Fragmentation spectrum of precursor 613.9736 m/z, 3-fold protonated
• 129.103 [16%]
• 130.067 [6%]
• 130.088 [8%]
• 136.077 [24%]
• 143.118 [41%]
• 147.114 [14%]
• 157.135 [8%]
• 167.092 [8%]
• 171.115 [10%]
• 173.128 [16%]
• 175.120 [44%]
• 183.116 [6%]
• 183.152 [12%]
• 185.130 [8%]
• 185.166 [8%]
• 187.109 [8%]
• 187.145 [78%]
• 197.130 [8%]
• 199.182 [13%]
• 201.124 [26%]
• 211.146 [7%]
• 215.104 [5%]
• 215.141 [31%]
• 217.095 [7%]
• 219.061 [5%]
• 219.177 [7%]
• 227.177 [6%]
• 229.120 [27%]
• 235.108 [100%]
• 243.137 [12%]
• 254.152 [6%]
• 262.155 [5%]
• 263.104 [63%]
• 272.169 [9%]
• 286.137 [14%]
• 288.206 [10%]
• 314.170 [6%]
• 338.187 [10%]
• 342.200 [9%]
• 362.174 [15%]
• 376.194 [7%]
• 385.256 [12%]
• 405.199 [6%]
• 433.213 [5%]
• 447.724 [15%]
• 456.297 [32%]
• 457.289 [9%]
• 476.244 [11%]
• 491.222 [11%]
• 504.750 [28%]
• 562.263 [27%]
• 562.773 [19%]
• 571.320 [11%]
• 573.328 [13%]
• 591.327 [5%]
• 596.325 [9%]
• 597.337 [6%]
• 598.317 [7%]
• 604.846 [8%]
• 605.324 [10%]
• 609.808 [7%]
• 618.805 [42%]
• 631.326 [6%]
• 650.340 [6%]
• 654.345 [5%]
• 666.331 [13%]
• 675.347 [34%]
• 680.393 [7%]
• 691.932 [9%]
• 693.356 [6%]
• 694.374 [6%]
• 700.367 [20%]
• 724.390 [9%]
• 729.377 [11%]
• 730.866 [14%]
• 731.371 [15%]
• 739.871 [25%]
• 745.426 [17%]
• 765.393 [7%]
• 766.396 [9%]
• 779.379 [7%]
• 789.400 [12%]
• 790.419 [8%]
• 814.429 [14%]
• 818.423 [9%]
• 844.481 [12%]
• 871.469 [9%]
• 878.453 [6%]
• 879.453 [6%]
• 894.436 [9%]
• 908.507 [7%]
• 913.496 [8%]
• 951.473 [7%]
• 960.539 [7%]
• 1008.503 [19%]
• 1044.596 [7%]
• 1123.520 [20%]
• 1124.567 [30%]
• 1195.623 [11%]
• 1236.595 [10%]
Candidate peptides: {"DFVEILDGGH[+57.0215]EDAPLR": "fairly high"}
Mods: carbamidomethylation on H10
Molecular formula: C80H122N22O28
Calculated mass: 1838.8799 Da
Precursor mass error: +10.4 ppm
Matched intensity: 52%
Bonds covered: 14 of 15
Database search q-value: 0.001
Protein match: Cubilin (CUBN, O60494)
Residues: 1678-1693
Organism: Homo sapiens
Precursor neutral mass: 1838.899 Da
Assigned peaks: {"175.12": "y_1", "183.15": "internal PL-CO", "199.18": "internal IL-CO", "201.12": "internal VE-CO", "211.15": "internal PL", "215.14": "internal EI-CO", "227.18": "internal IL", "229.12": "internal VE", "235.11": "a_2", "243.14": "internal EI", "263.10": "b_2", "288.21": "y_2", "362.17": "b_3", "385.26": "y_3", "447.72": "y_7^2", "456.30": "y_4", "476.24": "y_8^2", "491.22": "b_4", "504.75": "y_9^2", "562.26": "y_10^2", "571.32": "y_5", "609.81": "y_11-H2O^2", "618.81": "y_11^2", "666.33": "y_12-H2O^2", "675.35": "y_12^2", "700.37": "y_6", "730.87": "y_13-H2O^2", "731.37": "y_13-H2O^2 iso1", "739.87": "y_13^2", "789.40": "y_14^2", "894.44": "y_7", "951.47": "y_8", "1008.50": "y_9", "1123.52": "y_10", "1236.60": "y_11"}

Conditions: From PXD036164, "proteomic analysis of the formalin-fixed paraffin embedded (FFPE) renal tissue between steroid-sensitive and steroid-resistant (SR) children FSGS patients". Organism of origin: Homo sapiens. The sample: material: kidney biopsy, formalin-fixed paraffin-embedded; clinical group: focal segmental glomerulosclerosis (children). Protein digestion was performed with trypsin. Acquired on Q Exactive HF with HCD.